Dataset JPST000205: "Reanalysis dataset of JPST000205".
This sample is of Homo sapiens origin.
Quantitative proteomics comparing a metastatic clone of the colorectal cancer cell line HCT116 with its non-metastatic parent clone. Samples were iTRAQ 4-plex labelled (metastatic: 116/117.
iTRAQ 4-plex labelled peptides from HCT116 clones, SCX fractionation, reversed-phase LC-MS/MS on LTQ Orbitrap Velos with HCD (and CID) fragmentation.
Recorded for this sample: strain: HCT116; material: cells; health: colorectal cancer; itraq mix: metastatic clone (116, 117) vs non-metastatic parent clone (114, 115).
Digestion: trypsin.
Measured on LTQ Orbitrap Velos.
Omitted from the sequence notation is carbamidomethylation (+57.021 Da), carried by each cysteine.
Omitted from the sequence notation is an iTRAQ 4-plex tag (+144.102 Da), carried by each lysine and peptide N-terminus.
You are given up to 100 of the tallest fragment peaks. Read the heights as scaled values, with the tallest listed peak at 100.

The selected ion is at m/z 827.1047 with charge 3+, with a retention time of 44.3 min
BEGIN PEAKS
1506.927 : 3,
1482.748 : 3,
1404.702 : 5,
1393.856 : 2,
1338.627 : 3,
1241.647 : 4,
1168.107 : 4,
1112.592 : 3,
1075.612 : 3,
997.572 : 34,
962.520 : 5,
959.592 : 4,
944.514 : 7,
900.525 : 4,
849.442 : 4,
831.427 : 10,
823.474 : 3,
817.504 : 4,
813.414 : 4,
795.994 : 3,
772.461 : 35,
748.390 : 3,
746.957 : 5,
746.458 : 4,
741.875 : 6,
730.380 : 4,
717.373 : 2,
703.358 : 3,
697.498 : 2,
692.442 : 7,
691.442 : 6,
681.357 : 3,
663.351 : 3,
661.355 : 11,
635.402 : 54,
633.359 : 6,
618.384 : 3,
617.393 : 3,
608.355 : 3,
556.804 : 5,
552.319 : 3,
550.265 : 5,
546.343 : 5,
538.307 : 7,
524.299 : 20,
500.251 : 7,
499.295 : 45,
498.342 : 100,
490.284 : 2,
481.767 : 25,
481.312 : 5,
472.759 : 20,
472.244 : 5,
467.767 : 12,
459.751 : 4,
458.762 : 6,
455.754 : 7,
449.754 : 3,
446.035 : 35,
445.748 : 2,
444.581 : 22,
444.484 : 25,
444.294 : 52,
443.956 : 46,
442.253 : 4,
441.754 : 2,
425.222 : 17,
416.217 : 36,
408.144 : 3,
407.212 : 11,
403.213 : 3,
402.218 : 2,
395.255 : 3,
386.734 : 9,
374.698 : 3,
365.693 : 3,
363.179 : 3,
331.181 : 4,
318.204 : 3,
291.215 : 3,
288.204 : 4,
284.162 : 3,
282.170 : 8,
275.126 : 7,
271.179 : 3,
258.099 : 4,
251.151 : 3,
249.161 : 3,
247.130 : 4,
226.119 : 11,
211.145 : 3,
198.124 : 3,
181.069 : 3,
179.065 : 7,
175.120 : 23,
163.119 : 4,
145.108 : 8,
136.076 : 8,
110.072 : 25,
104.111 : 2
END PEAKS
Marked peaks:
110.072 → immonium H
136.076 → immonium Y
145.108 → intact tag
175.120 → y1
198.124 → PQ-CO internal
211.145 → PL internal
226.119 → PQ internal
247.130 → HH-CO internal
271.179 → y2-NH3
275.126 → HH internal
282.170 → b1
288.204 → y2
318.204 → y5^2
331.181 → b4^2
363.179 → PQH internal
365.693 → b5-H2O^2
374.698 → b5^2
386.734 → y6^2
395.255 → b2
408.144 → YED internal
416.217 → b6-H2O^2
425.222 → b6^2
442.253 → y7-NH3^2
472.759 → b7-H2O^2
481.312 → y4-NH3
481.767 → b7^2
498.342 → y4
499.295 → y8^2
524.299 → b3
538.307 → b8^2
556.804 → y9^2
633.359 → a4
635.402 → y5
661.355 → b4
730.380 → b5-H2O
741.875 → b11^2
748.390 → b5
772.461 → y6
831.427 → b6-H2O
849.442 → b6
900.525 → y7
944.514 → b7-H2O
962.520 → b7
997.572 → y8
1075.612 → b8
1112.592 → y9
1241.647 → y10
1404.702 → y11
1482.748 → b11
Likeliest peptide: HLEHSTIIYEDPQHHPLLR
Reliability: very high, 99%
Molecular formula: C109[13C]3H171N32[15N]O31; Theoretical neutral mass: 2478.2890 Da; Mass error: +1.3 ppm; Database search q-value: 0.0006; From protein: DDB1- and CUL4-associated factor 7 (DCAF7, P61962); Species: Homo sapiens